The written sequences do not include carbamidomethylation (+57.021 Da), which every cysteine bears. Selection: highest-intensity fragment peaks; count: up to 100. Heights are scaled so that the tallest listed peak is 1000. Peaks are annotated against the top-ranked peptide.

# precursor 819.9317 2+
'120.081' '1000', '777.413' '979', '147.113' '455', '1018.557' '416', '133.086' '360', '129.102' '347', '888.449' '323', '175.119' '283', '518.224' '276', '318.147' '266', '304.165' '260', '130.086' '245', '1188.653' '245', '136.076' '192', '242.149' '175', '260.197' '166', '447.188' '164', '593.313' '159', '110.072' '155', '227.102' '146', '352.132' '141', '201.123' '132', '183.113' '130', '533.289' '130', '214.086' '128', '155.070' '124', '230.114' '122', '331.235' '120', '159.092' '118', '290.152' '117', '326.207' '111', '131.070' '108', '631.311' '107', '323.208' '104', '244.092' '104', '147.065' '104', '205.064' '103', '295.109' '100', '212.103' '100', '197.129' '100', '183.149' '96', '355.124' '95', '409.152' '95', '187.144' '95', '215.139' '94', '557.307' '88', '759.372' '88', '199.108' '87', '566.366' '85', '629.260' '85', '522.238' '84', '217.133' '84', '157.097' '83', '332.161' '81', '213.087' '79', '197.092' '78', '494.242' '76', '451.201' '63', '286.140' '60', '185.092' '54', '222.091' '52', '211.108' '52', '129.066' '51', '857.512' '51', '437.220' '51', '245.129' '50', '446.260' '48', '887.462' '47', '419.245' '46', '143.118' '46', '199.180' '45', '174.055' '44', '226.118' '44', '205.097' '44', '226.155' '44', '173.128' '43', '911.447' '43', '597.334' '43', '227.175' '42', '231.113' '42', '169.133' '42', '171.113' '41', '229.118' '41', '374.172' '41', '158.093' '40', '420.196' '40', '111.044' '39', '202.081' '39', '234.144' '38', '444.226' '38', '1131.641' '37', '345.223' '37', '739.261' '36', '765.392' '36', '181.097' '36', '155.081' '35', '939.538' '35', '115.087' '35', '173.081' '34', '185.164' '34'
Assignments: 120.08 = Imm-F, 129.10 = a2, 130.09 = y1-NH3, 143.12 = int. GI-CO, 147.11 = y1, 157.10 = b2, 171.11 = int. GI, 199.18 = int. IL-CO, 205.06 = int. M[+15.9949]G, 205.10 = int. GF, 217.13 = int. PF-CO, 226.12 = int. QP, 227.18 = int. IL, 242.15 = int. LQ, 245.13 = int. PF, 260.20 = y2, 295.11 = int. FM[+15.9949], 304.17 = b3, 318.15 = int. M[+15.9949]GI, 331.24 = y3, 332.16 = int. PFS, 352.13 = int. GFM[+15.9949], 409.15 = int. GFM[+15.9949]G, 444.23 = b5-CH4SO, 446.26 = y4, 447.19 = int. PFSD, 451.20 = b4, 518.22 = int. PFSDA, 533.29 = y5, 557.31 = b6-CH4SO, 631.31 = int. PFSDAI, 777.41 = y7, 887.46 = y8-H2O, 888.45 = y8-NH3, 1018.56 = y9, 1131.64 = y10, 1188.65 = y11
Shortlist:
- VGFM[+15.9949]GILQPFSDAIK, 99%
Modifications: oxidation on M4 | Formula: C76H119N17O21S | Monoisotopic mass: 1637.8487 Da | Precursor mass error: +0.1 ppm | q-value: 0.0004 | Residues the ladder does not order: V1-G2, L7-Q8, P9-F10

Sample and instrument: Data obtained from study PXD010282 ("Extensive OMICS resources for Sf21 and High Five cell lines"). Organisms in this study: Spodoptera frugiperda and Trichoplusia ni. Sample conditions: strain: Sf21; material: cells; extract: tryptic peptides, high pH reversed-phase prefractionated; method: MaxQuant Andromeda peak list, HCD FTMS. Proteins were cut into peptides with trypsin. These are deconvoluted peaks, so an ion of higher charge, the precursor included, can appear at its 1+ m/z.